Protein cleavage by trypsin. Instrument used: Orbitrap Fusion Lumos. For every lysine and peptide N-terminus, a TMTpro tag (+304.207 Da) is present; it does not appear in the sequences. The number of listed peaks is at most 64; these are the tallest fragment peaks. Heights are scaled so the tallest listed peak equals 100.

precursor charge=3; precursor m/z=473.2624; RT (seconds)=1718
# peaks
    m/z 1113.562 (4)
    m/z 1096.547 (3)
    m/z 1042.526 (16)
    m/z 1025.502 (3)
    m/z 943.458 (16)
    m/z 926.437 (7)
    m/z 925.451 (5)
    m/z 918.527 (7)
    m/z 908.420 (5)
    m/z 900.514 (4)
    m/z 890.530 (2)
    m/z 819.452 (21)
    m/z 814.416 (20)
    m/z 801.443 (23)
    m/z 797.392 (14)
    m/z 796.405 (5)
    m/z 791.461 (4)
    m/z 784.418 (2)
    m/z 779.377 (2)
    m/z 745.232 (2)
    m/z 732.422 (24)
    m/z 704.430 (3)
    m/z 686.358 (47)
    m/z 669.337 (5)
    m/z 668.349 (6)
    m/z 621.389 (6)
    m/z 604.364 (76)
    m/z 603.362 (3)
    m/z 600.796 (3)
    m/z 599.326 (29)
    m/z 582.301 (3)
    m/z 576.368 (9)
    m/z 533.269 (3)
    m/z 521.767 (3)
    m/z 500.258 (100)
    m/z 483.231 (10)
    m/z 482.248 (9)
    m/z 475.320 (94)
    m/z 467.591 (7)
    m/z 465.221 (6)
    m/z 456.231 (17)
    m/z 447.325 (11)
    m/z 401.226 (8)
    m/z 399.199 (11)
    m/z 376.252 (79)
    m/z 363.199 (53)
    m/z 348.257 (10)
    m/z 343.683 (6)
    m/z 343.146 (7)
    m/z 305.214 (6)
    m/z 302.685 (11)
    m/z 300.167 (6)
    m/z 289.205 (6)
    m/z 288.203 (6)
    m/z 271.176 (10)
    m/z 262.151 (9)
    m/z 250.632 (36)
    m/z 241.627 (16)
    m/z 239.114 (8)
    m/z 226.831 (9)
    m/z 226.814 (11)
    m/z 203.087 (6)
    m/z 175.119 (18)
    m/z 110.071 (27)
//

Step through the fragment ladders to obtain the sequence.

Precursor: m/z 473.2624; charge: 3+; neutral mass: 1416.765 Da.

Here is the y series, read from the C-terminus and starting from water plus a proton (19.018):
y1 175.119: +156.101 = R
y2 262.151: +87.032 = S
y3 363.199: +101.048 = T
y4 500.258: +137.059 = H
y5 599.326: +99.068 = V
y6 686.358: +87.032 = S
y7 814.416: +128.058 = Q
y8 943.458: +129.042 = E
y9 1042.526: +99.068 = V
From the last y ion to the whole peptide (MH+): 375.25 = A with the terminal +304.21

b ladder from the N-terminus, baseline proton = 1.007:
b1 376.252: +375.245 = A with the terminal +304.21
b2 475.320: +99.068 = V
b3 604.364: +129.044 = E
b4 732.422: +128.058 = Q
b5 819.452: +87.030 = S
b6 918.527: +99.075 = V

The spectrum matches AVEQSVHTSR, whose calculated mass is 1416.765 Da.

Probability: 0.99
Assigned peaks:
  110.071 Imm-H
  175.119 y1
  239.114 int. HT
  241.627 y4-H2O^2
  250.632 y4^2
  262.151 y2
  300.167 y5^2
  305.214 cleaved tag
  343.683 y6^2
  348.257 a1
  363.199 y3
  376.252 b1
  399.199 y7-NH3^2
  447.325 a2
  467.591 precursor-NH3^3
  475.320 b2
  482.248 y4-H2O
  483.231 y4-NH3
  500.258 y4
  521.767 y9^2
  576.368 a3
  582.301 y5-NH3
  599.326 y5
  604.364 b3
  668.349 y6-H2O
  669.337 y6-NH3
  686.358 y6
  704.430 a4
  732.422 b4
  791.461 a5
  796.405 y7-H2O
  797.392 y7-NH3
  801.443 b5-H2O
  814.416 y7
  819.452 b5
  890.530 a6
  900.514 b6-H2O
  918.527 b6
  925.451 y8-H2O
  926.437 y8-NH3
  943.458 y8
  1025.502 y9-NH3
  1042.526 y9